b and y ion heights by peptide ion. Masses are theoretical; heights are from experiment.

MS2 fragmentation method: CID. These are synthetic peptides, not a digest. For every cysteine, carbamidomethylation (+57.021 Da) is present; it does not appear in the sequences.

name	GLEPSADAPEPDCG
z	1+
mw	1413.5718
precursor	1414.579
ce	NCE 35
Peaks
448.150,19 "y4"
577.192,1 "y5"
670.304,2 "b7"
674.245,76 "y6"
741.341,11 "b8"
745.282,37 "y7"
838.394,2 "b9"
860.309,8 "y8"
931.346,9 "y9"
967.437,42 "b10"
1018.378,2 "y10"
1064.490,1 "b11"
1115.431,100 "y11"
1179.516,14 "b12"
1244.474,9 "y12"
1339.547,13 "b13"
$$$$

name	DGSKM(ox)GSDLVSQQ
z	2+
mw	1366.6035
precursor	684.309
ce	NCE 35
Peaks
260.088,12 "b3"
275.135,6 "y2"
362.167,35 "y3"
388.183,2 "b4"
397.653,1 "b8++"
454.195,4 "b9++"
461.235,11 "y4"
503.729,4 "b10++"
535.218,8 "b5"
547.245,5 "b11++"
554.769,27 "y10++"
574.320,10 "y5"
592.240,4 "b6"
598.285,7 "y11++"
611.274,52 "b12++"
626.796,23 "y12++"
689.346,3 "y6"
776.378,4 "y7"
794.299,10 "b8"
833.400,5 "y8"
907.383,23 "b9"
980.435,8 "y9"
1006.451,100 "b10"
1093.483,15 "b11"
1108.530,33 "y10"
1221.542,63 "b12"
$$$$

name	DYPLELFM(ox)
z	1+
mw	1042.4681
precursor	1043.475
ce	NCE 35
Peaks
313.122,2 "y2"
376.150,1 "b3"
426.206,8 "y3"
489.234,2 "b4"
555.248,8 "y4"
618.277,14 "b5"
668.332,2 "y5"
731.361,47 "b6"
765.385,100 "y6"
878.429,61 "b7"
928.448,3 "y7"
$$$$

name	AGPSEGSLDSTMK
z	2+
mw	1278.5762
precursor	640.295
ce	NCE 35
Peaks
313.151,1 "b4"
379.201,2 "y3"
442.193,7 "b5"
466.233,8 "y4"
499.215,1 "b6"
576.266,100 "y11++"
581.260,8 "y5"
586.247,2 "b7"
604.777,12 "y12++"
694.344,4 "y6"
699.331,2 "b8"
781.376,7 "y7"
814.358,5 "b9"
838.398,42 "y8"
967.440,10 "y9"
1054.472,4 "y10"
1133.478,2 "b12"
$$$$

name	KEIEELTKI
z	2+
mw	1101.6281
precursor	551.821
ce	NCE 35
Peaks
258.145,6 "b2"
260.197,19 "y2"
361.245,11 "y3"
371.229,11 "b3"
371.703,4 "b6++"
422.227,3 "b7++"
474.329,16 "y4"
486.274,23 "b8++"
487.774,5 "y8++"
500.271,11 "b4"
603.371,18 "y5"
629.314,14 "b5"
732.414,19 "y6"
742.398,34 "b6"
843.446,100 "b7"
845.498,51 "y7"
971.541,25 "b8"
974.540,65 "y8"
$$$$

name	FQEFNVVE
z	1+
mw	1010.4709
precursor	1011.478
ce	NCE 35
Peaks
405.177,6 "b3"
460.240,5 "y4"
552.245,4 "b4"
607.309,5 "y5"
666.288,9 "b5"
736.351,10 "y6"
765.357,100 "b6"
864.410,82 "y7"
$$$$

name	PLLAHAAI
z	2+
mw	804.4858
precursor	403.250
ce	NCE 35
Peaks
132.102,17 "y1"
203.139,15 "y2"
211.144,29 "b2"
241.640,6 "y5++"
266.666,18 "b5++"
274.176,4 "y3"
298.182,3 "y6++"
302.184,58 "b6++"
324.228,83 "b3"
337.703,100 "b7++"
354.724,10 "y7++"
395.265,48 "b4"
411.235,7 "y4"
482.272,22 "y5"
532.324,16 "b5"
595.356,80 "y6"
603.361,25 "b6"
674.398,27 "b7"
708.440,13 "y7"
$$$$

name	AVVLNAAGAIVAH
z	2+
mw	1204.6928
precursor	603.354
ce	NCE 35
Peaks
171.113,1 "b2"
227.114,5 "y2"
270.181,23 "b3"
284.166,3 "y6++"
326.182,32 "y3"
355.203,7 "y8++"
383.265,18 "b4"
412.225,10 "y9++"
439.266,25 "y4"
468.767,14 "y10++"
497.308,18 "b5"
510.303,34 "y5"
518.301,100 "y11++"
567.325,78 "y6"
568.345,66 "b6"
638.362,60 "y7"
639.382,33 "b7"
696.404,11 "b8"
709.399,36 "y8"
767.441,18 "b9"
823.442,59 "y9"
880.525,33 "b10"
936.526,32 "y10"
979.594,10 "b11"
1035.595,14 "y11"
1050.631,5 "b12"
$$$$

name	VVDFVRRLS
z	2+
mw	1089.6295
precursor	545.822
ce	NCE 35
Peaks
199.144,3 "b2"
219.134,3 "y2"
314.171,5 "b3"
315.706,2 "y5++"
358.708,4 "b6++"
375.235,4 "y3"
389.240,100 "y6++"
436.759,22 "b7++"
446.754,13 "y7++"
461.239,3 "b4"
493.301,26 "b8++"
496.288,5 "y8++"
531.336,2 "y4"
716.409,3 "b6"
872.510,6 "b7"
892.500,2 "y7"
985.594,2 "b8"
$$$$